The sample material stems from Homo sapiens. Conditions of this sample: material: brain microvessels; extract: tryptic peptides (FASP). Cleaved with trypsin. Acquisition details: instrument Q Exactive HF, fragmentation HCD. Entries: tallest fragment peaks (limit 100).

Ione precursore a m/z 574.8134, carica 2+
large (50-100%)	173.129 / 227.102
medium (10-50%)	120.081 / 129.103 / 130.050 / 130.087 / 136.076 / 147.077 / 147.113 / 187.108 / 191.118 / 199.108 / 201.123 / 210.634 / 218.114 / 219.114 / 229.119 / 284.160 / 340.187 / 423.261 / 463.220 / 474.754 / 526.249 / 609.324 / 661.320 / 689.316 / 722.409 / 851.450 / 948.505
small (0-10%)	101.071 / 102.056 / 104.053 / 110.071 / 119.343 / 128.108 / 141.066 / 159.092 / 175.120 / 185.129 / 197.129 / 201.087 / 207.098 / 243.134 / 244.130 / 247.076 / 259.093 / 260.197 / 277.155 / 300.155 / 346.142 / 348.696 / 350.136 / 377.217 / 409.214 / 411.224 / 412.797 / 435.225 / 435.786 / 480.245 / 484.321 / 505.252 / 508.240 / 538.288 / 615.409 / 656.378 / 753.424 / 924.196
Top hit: SIPELADYIK 0.99
Mods: none | Molecular formula: C53H85N11O17 | Explained intensity: 48% | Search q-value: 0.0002 | Protein match: Fermitin family homolog 2 (FERMT2, Q96AC1) | Protein positions: 371-380 | Organism: Homo sapiens | Observed mass: 1147.612 Da | Peptide ends: one end was not made by the enzyme | Residues the ladder does not order: S1-I2
Matched peaks: 102.056 -> Imm-E | 129.103 -> y1-18 | 130.087 -> y1-17 | 136.076 -> Imm-Y | 147.113 -> y1 | 173.129 -> a2 | 201.123 -> b2 | 260.197 -> y2 | 300.155 -> int. LAD | 340.187 -> int. IPE | 350.136 -> int. ADY | 411.224 -> int. PELA | 423.261 -> y3 | 463.220 -> int. LADY | 474.754 -> y8(2+) | 526.249 -> int. PELAD | 538.288 -> y4 | 609.324 -> y5 | 689.316 -> int. PELADY | 722.409 -> y6 | 851.450 -> y7 | 948.505 -> y8